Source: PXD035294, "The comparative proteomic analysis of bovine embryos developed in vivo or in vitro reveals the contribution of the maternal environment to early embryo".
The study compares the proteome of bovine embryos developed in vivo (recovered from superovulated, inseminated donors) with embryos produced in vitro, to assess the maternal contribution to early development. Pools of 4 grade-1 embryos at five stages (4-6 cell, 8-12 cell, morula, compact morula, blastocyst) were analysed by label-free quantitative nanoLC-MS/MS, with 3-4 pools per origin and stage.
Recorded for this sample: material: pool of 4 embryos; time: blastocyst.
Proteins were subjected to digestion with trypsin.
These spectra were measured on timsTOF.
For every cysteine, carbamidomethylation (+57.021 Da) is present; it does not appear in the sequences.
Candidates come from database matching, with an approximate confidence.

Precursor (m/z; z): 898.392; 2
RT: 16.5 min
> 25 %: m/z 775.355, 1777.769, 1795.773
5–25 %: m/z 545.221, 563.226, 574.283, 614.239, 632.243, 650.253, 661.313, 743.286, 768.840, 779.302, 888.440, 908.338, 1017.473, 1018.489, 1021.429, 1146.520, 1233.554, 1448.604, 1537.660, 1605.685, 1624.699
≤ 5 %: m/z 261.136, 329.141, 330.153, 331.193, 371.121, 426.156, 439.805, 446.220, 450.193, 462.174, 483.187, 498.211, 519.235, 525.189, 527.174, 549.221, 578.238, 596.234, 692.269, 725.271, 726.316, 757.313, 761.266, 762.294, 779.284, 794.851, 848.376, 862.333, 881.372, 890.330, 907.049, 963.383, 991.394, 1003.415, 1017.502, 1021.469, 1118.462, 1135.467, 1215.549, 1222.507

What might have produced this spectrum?
  TASSDTSEELNSQDSPK [confident]

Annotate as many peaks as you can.
329.141 b4-H2O, 331.193 y3, 446.220 y4, 462.174 b5, 545.221 b6-H2O, 563.226 b6, 574.283 y5, 632.243 b7-H2O, 650.253 b7, 661.313 y6, 768.840 y14 2+, 775.355 y7, 779.302 b8, 888.440 y8, 890.330 b9-H2O, 908.338 b9, 1003.415 b10-H2O, 1017.473 y9, 1021.429 b10, 1118.462 b11-NH3, 1135.467 b11, 1146.520 y10, 1215.549 y11-H2O, 1222.507 b12, 1233.554 y11, 1605.685 y15-H2O, 1795.773 parent

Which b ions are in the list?
b5, b6, b7, b8, b9, b10, b11 and b12.